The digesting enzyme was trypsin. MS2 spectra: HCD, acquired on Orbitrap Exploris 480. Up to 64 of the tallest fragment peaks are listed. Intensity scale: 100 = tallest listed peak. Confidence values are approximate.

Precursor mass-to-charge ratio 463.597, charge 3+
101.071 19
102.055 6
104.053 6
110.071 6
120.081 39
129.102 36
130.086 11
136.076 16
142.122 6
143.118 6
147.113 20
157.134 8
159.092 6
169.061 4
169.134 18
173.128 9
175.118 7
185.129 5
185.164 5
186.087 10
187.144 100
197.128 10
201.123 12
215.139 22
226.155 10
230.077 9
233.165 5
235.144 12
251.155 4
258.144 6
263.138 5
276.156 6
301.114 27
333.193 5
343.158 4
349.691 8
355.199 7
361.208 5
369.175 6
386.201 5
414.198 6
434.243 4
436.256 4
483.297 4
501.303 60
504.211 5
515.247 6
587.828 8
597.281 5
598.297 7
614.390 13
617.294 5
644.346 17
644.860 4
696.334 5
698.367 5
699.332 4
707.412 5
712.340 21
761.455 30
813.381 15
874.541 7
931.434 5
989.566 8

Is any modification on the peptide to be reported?
No, nothing to report.

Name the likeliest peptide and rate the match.
TLANDIFIPKEK (confident)

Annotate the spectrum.
102.055 imm E, 120.081 imm F, 129.102 y1-H2O, 130.086 y1-NH3, 147.113 y1, 157.134 internal LA-CO, 185.129 internal LA, 186.087 internal AN, 187.144 a2, 197.128 b2-H2O, 215.139 b2, 226.155 internal PK, 230.077 internal ND, 251.155 y4(2+), 258.144 y2-H2O, 276.156 y2, 301.114 internal AND, 355.199 internal PKE, 414.198 internal LAND, 483.297 y4-H2O, 501.303 y4, 515.247 b5, 587.828 y10(2+), 614.390 y5, 761.455 y6, 874.541 y7, 989.566 y8